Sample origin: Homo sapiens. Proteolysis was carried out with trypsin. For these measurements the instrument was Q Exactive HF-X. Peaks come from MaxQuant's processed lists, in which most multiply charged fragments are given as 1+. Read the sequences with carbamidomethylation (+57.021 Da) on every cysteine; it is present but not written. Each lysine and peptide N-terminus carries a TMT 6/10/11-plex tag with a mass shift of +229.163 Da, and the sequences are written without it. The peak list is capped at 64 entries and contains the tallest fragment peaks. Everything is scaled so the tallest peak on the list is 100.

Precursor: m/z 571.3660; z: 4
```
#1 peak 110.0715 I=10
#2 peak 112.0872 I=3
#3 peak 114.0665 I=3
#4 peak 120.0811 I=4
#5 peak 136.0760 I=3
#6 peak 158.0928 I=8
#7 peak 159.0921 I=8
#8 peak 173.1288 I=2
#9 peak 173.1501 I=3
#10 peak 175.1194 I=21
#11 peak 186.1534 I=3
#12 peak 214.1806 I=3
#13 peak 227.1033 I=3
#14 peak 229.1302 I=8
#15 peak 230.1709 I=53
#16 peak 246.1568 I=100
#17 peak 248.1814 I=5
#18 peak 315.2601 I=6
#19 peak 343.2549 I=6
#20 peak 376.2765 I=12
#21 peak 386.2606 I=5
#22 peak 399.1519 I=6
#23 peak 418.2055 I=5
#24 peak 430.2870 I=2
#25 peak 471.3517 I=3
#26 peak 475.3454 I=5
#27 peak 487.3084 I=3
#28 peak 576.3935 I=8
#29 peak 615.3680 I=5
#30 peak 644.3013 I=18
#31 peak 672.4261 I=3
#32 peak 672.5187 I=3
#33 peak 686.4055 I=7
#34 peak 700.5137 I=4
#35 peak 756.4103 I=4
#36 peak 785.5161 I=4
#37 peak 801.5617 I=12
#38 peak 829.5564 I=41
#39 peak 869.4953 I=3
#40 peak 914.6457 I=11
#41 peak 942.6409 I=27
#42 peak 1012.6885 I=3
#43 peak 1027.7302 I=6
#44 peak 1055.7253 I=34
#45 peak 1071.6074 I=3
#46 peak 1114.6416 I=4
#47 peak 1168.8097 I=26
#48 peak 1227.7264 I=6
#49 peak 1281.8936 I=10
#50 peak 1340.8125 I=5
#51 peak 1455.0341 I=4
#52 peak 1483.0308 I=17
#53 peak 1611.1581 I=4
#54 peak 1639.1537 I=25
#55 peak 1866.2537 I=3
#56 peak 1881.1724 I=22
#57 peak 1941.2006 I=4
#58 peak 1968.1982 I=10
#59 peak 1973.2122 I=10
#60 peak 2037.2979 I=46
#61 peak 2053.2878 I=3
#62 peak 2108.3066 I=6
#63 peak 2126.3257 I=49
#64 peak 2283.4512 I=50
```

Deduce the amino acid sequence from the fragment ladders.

The 4+ precursor at m/z 571.3660 corresponds to a neutral mass of 2281.435 Da.

y ladder, starting at 19.018 for water plus a proton, read from the C-terminus:
y1 175.1194: +156.1016 = R
y2 246.1568: +71.0374 = A
y4 418.2055: +172.0487 = possibly D + G
y6 644.3013: +226.0958 = possibly E + P
y8 1114.6416: +470.3403 = possibly K(+229.16) + L/I
y9 1227.7264: +113.0848 = L/I
y10 1340.8125: +113.0861 = L/I
From the final y ion to the whole peptide (MH+): 941.63 = residues not identified by this step

In the b series, reading runs from the N-terminus and begins at a proton (1.007):
b1 343.2549: +342.2476 = L/I with the terminal +229.16
b2 700.5137: +357.2588 = K(+229.16)
b3 829.5564: +129.0427 = E
b4 942.6409: +113.0845 = L/I
b5 1055.7253: +113.0844 = L/I
b6 1168.8097: +113.0844 = L/I
b7 1281.8936: +113.0839 = L/I
b8 1639.1537: +357.2601 = K(+229.16)
b(n) 2037.2979: +398.1442 = residues not identified by this step
End of the b ladder to MH+ - H2O: 227.13 = possibly A + R, or L/I + N, or Q + V

From these steps alone: LKELLLLK{226.0958}{172.0487}AR. Read L as L or I.

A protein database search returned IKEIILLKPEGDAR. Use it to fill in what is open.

PE accounts for the 226.0958 gap (calc. 226.095).
GD accounts for the 172.0487 gap (calc. 172.048).
Whole peptide: calculated 2281.434 Da, measured 2281.435.

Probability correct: 0.99
Assignments: 246.1568 [y2], 230.1709 [whole tag], 2037.2979 [b12], 829.5564 [b3], 1055.7253 [b5], 942.6409 [b4], 1168.8097 [b6], 1639.1537 [b8], 175.1194 [y1], 644.3013 [y6], 801.5617 [a3], 914.6457 [a4], 1281.8936 [b7], 158.0928 [y1-NH3], 576.3935 [b6-NH3²⁺], 229.1302 [y2-NH3], 343.2549 [b1], 399.1519 [int PEGD], 315.2601 [a1], 1027.7302 [a5], 1227.7264 [y9], 1340.8125 [y10], 418.2055 [y4], 700.5137 [b2], 1611.1581 [a8], 1114.6416 [y8], 112.0872 [Imm-R-NH3], 672.5187 [a2], 487.3084 [int KE], 227.1033 [int PE], 471.3517 [int LK]